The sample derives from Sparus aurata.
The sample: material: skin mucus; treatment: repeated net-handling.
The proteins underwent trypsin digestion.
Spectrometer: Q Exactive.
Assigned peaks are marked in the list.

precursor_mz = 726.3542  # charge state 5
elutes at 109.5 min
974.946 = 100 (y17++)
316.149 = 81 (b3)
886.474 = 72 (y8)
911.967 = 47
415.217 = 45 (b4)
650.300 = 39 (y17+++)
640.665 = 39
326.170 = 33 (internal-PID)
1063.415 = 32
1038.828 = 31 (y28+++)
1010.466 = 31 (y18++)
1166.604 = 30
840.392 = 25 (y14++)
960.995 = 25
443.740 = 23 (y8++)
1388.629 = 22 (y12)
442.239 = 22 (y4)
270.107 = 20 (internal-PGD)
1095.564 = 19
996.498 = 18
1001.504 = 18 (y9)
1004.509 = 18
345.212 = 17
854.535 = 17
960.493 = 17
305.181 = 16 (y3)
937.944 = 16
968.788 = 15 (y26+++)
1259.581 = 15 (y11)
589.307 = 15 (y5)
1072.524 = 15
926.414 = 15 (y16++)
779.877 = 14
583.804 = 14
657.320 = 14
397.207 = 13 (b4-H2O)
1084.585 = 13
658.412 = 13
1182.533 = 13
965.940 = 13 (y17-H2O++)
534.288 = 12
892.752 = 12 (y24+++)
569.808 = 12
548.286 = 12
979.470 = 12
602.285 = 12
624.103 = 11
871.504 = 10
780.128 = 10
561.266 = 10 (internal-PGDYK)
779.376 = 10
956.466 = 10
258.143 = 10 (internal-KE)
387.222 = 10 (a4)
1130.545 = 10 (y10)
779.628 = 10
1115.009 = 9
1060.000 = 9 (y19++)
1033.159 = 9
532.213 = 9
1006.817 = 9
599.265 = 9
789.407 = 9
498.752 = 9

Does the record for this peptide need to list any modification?
No modification to report.

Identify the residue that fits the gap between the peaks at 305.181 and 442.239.
They sit 137.058 apart, and that matches histidine (H) (residue mass 137.059).

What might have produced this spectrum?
{"SVEVVPIDIANKDEVAPGDYKEEEDPSLFHSAK": "90%"}

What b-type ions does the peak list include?
b3 and b4.